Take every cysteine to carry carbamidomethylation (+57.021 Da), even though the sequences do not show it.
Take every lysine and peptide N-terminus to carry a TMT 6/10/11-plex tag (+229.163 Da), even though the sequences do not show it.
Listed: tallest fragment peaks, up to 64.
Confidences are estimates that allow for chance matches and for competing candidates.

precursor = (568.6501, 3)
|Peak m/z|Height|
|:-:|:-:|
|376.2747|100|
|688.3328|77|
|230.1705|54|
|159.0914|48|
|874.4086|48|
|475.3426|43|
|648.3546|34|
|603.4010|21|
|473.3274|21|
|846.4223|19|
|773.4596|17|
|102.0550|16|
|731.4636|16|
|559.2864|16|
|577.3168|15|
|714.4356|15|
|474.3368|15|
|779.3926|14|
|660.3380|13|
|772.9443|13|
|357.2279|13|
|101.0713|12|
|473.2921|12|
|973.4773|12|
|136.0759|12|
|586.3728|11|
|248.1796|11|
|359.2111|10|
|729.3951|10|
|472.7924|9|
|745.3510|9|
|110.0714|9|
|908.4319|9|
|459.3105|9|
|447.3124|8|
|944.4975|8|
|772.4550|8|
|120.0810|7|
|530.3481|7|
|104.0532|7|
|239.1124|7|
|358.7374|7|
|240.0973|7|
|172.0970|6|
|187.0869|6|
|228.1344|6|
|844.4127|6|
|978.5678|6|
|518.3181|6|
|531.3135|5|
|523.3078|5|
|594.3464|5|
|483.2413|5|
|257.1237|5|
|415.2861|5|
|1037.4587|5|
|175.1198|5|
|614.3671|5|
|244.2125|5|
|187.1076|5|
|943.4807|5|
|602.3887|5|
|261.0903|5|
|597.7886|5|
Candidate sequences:
  EAEEWVQQVK (0.99)
Chemical formula: C71[13C]8H124N16[15N]2O23 | Theoretical neutral mass: 1702.9296 Da | Error: -0.7 ppm | Cleavages seen: 8 of 9 | Protein: Src kinase-associated phosphoprotein 2 (SKAP2, A0A8V0XDG9) | Protein positions: 198-207 | Species: Gallus gallus
Annotated peaks: imm(Q) (101.07), imm(E) (102.06), imm(W) (159.09), internal VQ (228.13), tag ion (230.17), internal QQ (257.12), b1 (359.21), y1 (376.27), y2 (475.34), b3 (559.29), y3-NH3 (586.37), y3 (603.40), a4 (660.34), b4 (688.33), y4-NH3 (714.44), y4 (731.46), a5 (846.42), b5 (874.41), b6 (973.48)

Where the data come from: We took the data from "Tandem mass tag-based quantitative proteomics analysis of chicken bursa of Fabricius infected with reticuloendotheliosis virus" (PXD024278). Sample origin: Gallus gallus. Conditions of this sample: strain: specific-pathogen-free chicken; material: bursa of Fabricius; fraction: 5. Enzyme used for proteolysis: trypsin. Spectra were acquired by HCD fragmentation; the instrument was Q Exactive Plus.